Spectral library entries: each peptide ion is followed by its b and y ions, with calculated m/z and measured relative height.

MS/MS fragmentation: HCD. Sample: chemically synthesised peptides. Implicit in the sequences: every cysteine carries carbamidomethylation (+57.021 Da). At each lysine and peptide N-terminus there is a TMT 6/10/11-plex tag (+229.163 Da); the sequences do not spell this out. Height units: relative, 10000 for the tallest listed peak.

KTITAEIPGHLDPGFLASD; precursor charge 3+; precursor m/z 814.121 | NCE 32
868.01 (int. 10000) (b12++)
608.39 (int. 7015) (b7++)
551.85 (int. 5969) (b6++)
706.34 (int. 3881) (y7)
753.96 (int. 3732) (b10++)
1215.77 (int. 3433) (b7)
685.43 (int. 2835) (b9++)
1102.69 (int. 2090) (b6)
221.08 (int. 1941) (y2)
810.50 (int. 1791) (b11++)
401.28 (int. 1194) (b3++)
1018.58 (int. 1194) (b15++)
451.81 (int. 746) (b4++)
945.05 (int. 746) (b14++)
487.33 (int. 597) (b5++)
821.37 (int. 597) (y8)
1369.85 (int. 597) (b9)
134.04 (int. 448) (y1)
344.74 (int. 448) (b2++)
1075.12 (int. 448) (b16++)
587.43 (int. 299) (b1)
656.92 (int. 299) (b8++)
688.48 (int. 299) (b2)
801.56 (int. 299) (b3)
934.45 (int. 299) (y9)
973.64 (int. 299) (b5)
1225.58 (int. 299) (y12)
294.22 (int. 149) (b1++)
902.61 (int. 149) (b4)
1110.64 (int. 149) (b17++)

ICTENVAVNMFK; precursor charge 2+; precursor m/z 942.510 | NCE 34
376.28 (int. 10000) (y1)
343.25 (int. 9800) (b1)
768.43 (int. 8301) (y4)
938.53 (int. 7998) (y6)
946.49 (int. 7798) (b6)
847.42 (int. 7500) (b5)
523.34 (int. 6499) (y2)
1017.52 (int. 6401) (b7)
1116.59 (int. 4600) (b8)
503.28 (int. 4500) (b2)
733.38 (int. 4500) (b4)
867.50 (int. 4399) (y5)
654.38 (int. 3999) (y3)
1541.77 (int. 2900) (y11)
1230.64 (int. 2600) (b9)
1151.64 (int. 2400) (y8)
604.33 (int. 2200) (b3)
1037.60 (int. 1899) (y7)
1361.68 (int. 1600) (b10)
1381.73 (int. 1400) (y10)
1280.69 (int. 1300) (y9)
1508.74 (int. 900) (b11)

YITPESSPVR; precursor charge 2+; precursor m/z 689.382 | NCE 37
393.23 (int. 10000) (b1)
607.37 (int. 8301) (b3)
175.12 (int. 6899) (y1)
506.32 (int. 6099) (b2)
545.30 (int. 5801) (y5)
771.40 (int. 5698) (y7)
985.53 (int. 5098) (y9)
872.45 (int. 3601) (y8)
833.46 (int. 2900) (b5)
1007.52 (int. 2600) (b7)
920.49 (int. 2000) (b6)
371.24 (int. 1801) (y3)
458.27 (int. 1100) (y4)
1104.58 (int. 400) (b8)
274.19 (int. 200) (y2)
386.20 (int. 200) (y7++)

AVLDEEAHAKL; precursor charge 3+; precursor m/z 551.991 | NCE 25
547.79 (int. 10000) (b8++)
560.40 (int. 9206) (y3)
349.23 (int. 7841) (y4++)
513.79 (int. 6820) (y7++)
583.31 (int. 6138) (b9++)
489.36 (int. 5910) (y2)
384.75 (int. 5455) (y5++)
957.51 (int. 4545) (b7)
628.39 (int. 4317) (b4)
886.47 (int. 3069) (b6)
697.46 (int. 2272) (y4)
757.43 (int. 2272) (b5)
449.27 (int. 2159) (y6++)
513.36 (int. 682) (b3)
132.10 (int. 455) (y1)
400.28 (int. 341) (b2)

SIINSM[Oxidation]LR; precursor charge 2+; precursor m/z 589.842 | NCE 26
175.12 (int. 10000) (y1)
891.48 (int. 6665) (b6)
1004.56 (int. 6665) (b7)
317.20 (int. 3333) (b1)
430.29 (int. 3333) (b2)
543.37 (int. 3333) (b3)
657.41 (int. 3333) (b4)
749.40 (int. 3333) (y6)

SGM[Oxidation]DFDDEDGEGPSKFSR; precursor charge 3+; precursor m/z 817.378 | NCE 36
597.33 (int. 10000) (y9++)
504.30 (int. 3750) (y7++)
719.36 (int. 3215) (y11++)
834.39 (int. 2678) (y13++)
776.88 (int. 2500) (y12++)
907.92 (int. 1964) (y14++)
654.84 (int. 1071) (y10++)
175.12 (int. 893) (y1)
636.29 (int. 893) (b4)
317.20 (int. 714) (b1)
475.78 (int. 714) (y6++)
965.44 (int. 714) (y15++)
898.38 (int. 536) (b6)
1013.41 (int. 536) (b7)
262.15 (int. 357) (y2)
374.22 (int. 357) (b2)
409.22 (int. 357) (y3)
950.56 (int. 357) (y6)
1138.51 (int. 357) (b17++)
1308.67 (int. 357) (y10)
568.82 (int. 179) (y8++)
783.35 (int. 179) (b5)
1437.72 (int. 179) (y11)

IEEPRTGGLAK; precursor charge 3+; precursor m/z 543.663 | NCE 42
514.82 (int. 10000) (y8++)
601.34 (int. 6299) (b3)
472.30 (int. 4600) (b2)
447.31 (int. 3501) (y2)
376.28 (int. 2900) (y1)
343.25 (int. 2200) (b1)
674.44 (int. 2100) (y5)
775.49 (int. 1801) (y6)
643.87 (int. 900) (y10++)
617.42 (int. 800) (y4)
579.35 (int. 700) (y9++)
560.40 (int. 600) (y3)
427.75 (int. 500) (b5++)
854.49 (int. 400) (b5)
466.30 (int. 200) (y7++)
535.30 (int. 200) (b8++)
591.84 (int. 200) (b9++)
627.36 (int. 200) (b10++)
698.39 (int. 200) (b4)

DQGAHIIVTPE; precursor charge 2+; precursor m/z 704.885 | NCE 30
369.69 (int. 10000) (b5++)
426.23 (int. 7500) (b6++)
245.11 (int. 4800) (y2)
482.77 (int. 4299) (b7++)
532.31 (int. 1899) (b8++)
346.16 (int. 1200) (y3)
738.37 (int. 900) (b5)
582.83 (int. 700) (b9++)
601.31 (int. 700) (b4)
851.46 (int. 500) (b6)
964.54 (int. 400) (b7)
345.20 (int. 300) (b1)
1063.61 (int. 300) (b8)
1164.66 (int. 200) (b9)
530.28 (int. 100) (b3)

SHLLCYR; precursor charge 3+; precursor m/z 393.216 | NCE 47
317.20 (int. 10000) (b1)
454.26 (int. 4600) (b2)
175.12 (int. 4399) (y1)
498.21 (int. 1801) (y3)
338.18 (int. 1300) (y2)
611.30 (int. 1100) (y4)
227.63 (int. 500) (b2++)
567.35 (int. 200) (b3)
724.38 (int. 200) (y5)

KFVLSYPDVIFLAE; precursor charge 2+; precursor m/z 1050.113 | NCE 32
754.45 (int. 10000) (b9++)
704.92 (int. 8101) (b8++)
810.99 (int. 7900) (b10++)
884.53 (int. 2700) (b11++)
1196.74 (int. 900) (b6)
219.10 (int. 700) (y2)
1033.68 (int. 500) (b5)
941.07 (int. 400) (b12++)
946.65 (int. 400) (b4)
833.56 (int. 300) (b3)
1408.82 (int. 300) (b8)
1507.89 (int. 300) (b9)
148.06 (int. 200) (y1)
479.25 (int. 200) (y4)
587.43 (int. 200) (b1)
734.50 (int. 200) (b2)
1620.98 (int. 200) (b10)
647.40 (int. 100) (b7++)
976.59 (int. 100) (b13++)

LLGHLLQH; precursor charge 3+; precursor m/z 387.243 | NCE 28
513.36 (int. 10000) (b3)
325.71 (int. 6899) (b4++)
156.08 (int. 6401) (y1)
382.26 (int. 4199) (b5++)
650.42 (int. 3000) (b4)
510.30 (int. 2200) (y4)
397.22 (int. 1600) (y3)
343.25 (int. 1500) (b1)
456.34 (int. 1400) (b2)
324.18 (int. 1200) (y5++)
438.80 (int. 1200) (b6++)
502.83 (int. 900) (b7++)
284.14 (int. 600) (y2)
763.50 (int. 300) (b5)
352.70 (int. 200) (y6++)
409.24 (int. 200) (y7++)
704.38 (int. 200) (y6)
876.59 (int. 200) (b6)
647.36 (int. 100) (y5)

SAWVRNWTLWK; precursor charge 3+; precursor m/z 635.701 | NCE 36
376.28 (int. 10000) (y1)
562.36 (int. 7222) (y2)
675.44 (int. 3889) (y3)
776.49 (int. 3333) (y4)
415.25 (int. 2778) (b5++)
574.32 (int. 2778) (b3)
673.39 (int. 2778) (b4)
615.83 (int. 1666) (b8++)
672.37 (int. 1666) (b9++)
794.95 (int. 1666) (y10++)
962.57 (int. 1666) (y5)
317.20 (int. 1111) (b1)
388.24 (int. 1111) (b2)
472.27 (int. 1111) (b6++)
759.43 (int. 1111) (y9++)
1076.61 (int. 1111) (y6)
1517.86 (int. 1111) (y9)
1588.90 (int. 1111) (y10)
616.86 (int. 555) (y7++)
829.49 (int. 555) (b5)
1343.74 (int. 555) (b9)

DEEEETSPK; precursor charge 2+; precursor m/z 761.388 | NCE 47
473.33 (int. 10000) (y2)
345.20 (int. 8799) (b1)
603.28 (int. 5298) (b3)
732.32 (int. 5298) (b4)
474.24 (int. 4900) (b2)
861.37 (int. 4600) (b5)
376.28 (int. 4099) (y1)
560.36 (int. 2000) (y3)
962.42 (int. 1000) (b6)
661.41 (int. 900) (y4)